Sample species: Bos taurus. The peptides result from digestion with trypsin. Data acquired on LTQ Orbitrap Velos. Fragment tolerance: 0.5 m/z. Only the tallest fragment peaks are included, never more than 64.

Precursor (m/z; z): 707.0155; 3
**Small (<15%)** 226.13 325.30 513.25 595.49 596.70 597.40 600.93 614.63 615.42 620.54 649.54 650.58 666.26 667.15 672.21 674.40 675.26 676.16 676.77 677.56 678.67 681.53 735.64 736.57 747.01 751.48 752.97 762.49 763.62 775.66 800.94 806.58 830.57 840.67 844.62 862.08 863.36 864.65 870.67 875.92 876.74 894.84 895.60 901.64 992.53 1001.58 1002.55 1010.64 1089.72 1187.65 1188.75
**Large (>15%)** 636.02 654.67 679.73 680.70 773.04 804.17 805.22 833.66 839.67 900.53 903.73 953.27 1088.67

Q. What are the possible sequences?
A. VDVQAGGC[Propionamide]EGKLELNVDSSK
Posterior probability: 0.85
Other contenders: none

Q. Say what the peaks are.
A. 649.54 = y6 | 325.30 = y6++ | 762.49 = y7 | 595.49 = y11++ | 747.01 = y13++ | 775.66 = y14++ | 804.17 = y15++ | 839.67 = y16++ | 903.73 = y17++ | 953.27 = y18++ | 636.02 = y18+++ | 1010.64 = y19++ | 513.25 = b5 | 679.73 = b13++ | 830.57 = y16-H2O++ | 1001.58 = y19-H2O++ | 833.66 = b16-H2O++ | 763.62 = y7 isotope